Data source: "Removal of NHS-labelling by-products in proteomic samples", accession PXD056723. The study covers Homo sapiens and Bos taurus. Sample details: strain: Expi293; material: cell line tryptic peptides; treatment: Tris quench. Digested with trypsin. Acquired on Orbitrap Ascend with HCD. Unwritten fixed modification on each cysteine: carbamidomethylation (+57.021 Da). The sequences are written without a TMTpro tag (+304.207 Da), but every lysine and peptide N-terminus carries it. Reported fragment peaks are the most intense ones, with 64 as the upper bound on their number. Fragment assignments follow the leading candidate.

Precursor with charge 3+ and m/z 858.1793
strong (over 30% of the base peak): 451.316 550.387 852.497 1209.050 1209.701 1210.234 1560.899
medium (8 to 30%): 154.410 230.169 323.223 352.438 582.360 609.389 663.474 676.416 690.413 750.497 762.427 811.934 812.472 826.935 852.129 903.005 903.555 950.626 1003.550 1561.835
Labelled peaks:
- y1, 451.316
- y2, 550.387
- y3, 663.474
- y4, 750.497
- y6, 950.626
- b7 2+, 690.413
- b9 2+, 762.427
- precursor-NH3 3+, 852.497
Peptide call: KQLGQSEGSVSLSLVK
Match confidence: 90%
Alternatives: none
Calculated mass: 2571.5417 Da; Precursor error: -10.0 ppm; Explained intensity: 29%; Backbone bonds with an ion: 7 of 15; From protein: RNA exonuclease 4 (REXO4, Q9GZR2); Protein positions: 218-233; Species: Homo sapiens